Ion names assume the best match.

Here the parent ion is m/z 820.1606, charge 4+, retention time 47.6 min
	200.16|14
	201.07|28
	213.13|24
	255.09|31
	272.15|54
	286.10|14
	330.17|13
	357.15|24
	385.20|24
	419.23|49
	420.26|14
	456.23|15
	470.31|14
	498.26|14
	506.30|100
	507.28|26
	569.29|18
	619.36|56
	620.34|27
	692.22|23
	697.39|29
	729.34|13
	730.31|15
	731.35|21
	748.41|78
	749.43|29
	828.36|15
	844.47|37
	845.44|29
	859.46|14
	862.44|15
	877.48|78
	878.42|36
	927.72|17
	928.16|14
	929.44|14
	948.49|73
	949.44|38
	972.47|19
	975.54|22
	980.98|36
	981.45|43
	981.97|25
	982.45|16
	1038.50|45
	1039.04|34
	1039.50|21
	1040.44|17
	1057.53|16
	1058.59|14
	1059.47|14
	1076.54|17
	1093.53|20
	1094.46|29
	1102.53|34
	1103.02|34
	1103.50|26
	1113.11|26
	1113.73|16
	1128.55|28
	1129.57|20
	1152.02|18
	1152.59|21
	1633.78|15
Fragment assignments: 272.15 y2 +PR, 419.23 y3 +F, 506.30 y4 +S, 619.36 y5 +L, 748.41 y6 +E, 877.48 y7 +E, 948.49 y8 +A, 1076.54 y9 +Q, 981.45 y18++, 1038.50 y19++ +N(+0.98), 1102.53 y20++ +Q, 1152.02 y21++ +V, 927.72 y25+++, 213.13 b2 +IV, 385.20 b4 +GD, 498.26 b5 +L, 569.29 b6 +A, 697.39 b7 +Q, 844.47 b8 +F, 975.54 b9 +M, 731.35 y6-NH3, 859.46 y7-H2O, 470.31 a5, 972.47 y18-NH3++ or y18-H2O++, 1093.53 y20-H2O++ or b21-NH3++, 420.26 y3 isotope, 507.28 y4 isotope, 620.34 y5 isotope, 749.43 y6 isotope, 878.42 y7 isotope, 949.44 y8 isotope
ID: IVGDLAQFMVQN(+0.98)GLSRAEAEAQAEELSFPR 98%
Modified residues: deamidation on N12
Matched intensity: 61%
From protein: Pyruvate carboxylase, mitochondrial (PC, P11498)
Organism: Homo sapiens

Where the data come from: The sample originates from Homo sapiens. Experimental condition: strain: HEK293A; material: cells; genotype: co-transfected NTD-RRP1B and CTD-PP1g split TurboID; treatment: biotin labeling; time: 4 h biotin labeling; extract: streptavidin affinity purification, on-bead digestion. Proteolysis: trypsin. Mass spectrometer: LTQ Orbitrap. Fragmentation method: HCD. Fragment tolerance: 0.5 m/z.